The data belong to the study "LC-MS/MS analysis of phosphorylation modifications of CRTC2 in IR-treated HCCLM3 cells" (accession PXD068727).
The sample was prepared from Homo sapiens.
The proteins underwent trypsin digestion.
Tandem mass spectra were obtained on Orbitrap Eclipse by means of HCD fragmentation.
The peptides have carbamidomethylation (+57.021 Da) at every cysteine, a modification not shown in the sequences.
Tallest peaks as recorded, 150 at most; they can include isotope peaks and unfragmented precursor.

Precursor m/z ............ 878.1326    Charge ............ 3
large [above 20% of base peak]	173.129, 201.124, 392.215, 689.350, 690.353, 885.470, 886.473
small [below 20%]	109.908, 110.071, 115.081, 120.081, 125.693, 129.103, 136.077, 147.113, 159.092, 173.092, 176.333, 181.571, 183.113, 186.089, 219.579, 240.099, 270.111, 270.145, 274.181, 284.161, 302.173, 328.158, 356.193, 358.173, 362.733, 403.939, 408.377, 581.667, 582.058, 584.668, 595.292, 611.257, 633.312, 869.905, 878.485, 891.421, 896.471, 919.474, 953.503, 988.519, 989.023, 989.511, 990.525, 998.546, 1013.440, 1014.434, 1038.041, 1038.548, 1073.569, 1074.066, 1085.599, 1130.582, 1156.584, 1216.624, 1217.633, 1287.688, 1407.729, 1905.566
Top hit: TVTANAVANAAIQHNASLPVPAETGSK (firm)
Mods: none; Elemental formula: C112H186N34O39; Precursor error: +5.4 ppm; Cleavages seen: 13 of 26; From protein: BRCA2-interacting transcriptional repressor EMSY (EMSY, Q7Z589); Taxon: Homo sapiens; Residues the ladder does not order: T1-V2, A8-Q13, H14-A16, P19-V20, P21-E23, T24-S26
Fragment assignments: 147.113 y(1), 392.215 y(4), 689.350 y(7), 885.470 y(9), 998.546 y(10), 1085.599 y(11), 1407.729 y(14), 988.519 y(20)++, 1038.041 y(21)++, 1073.569 y(22)++, 1130.582 y(23)++, 1216.624 y(25)++, 201.124 b(2), 302.173 b(3), 129.103 y(1)-H2O, 183.113 b(2)-H2O, 284.161 b(3)-H2O, 173.129 a(2), 274.181 a(3), 173.092 int(TA), 186.089 int(AN), 356.193 int(ANAV), 358.173 int(TANA), 110.071 imm H, 690.353 y(7) M+1, 886.473 y(9) M+1, 989.023 y(20)++ M+1, 1074.066 y(22)++ M+1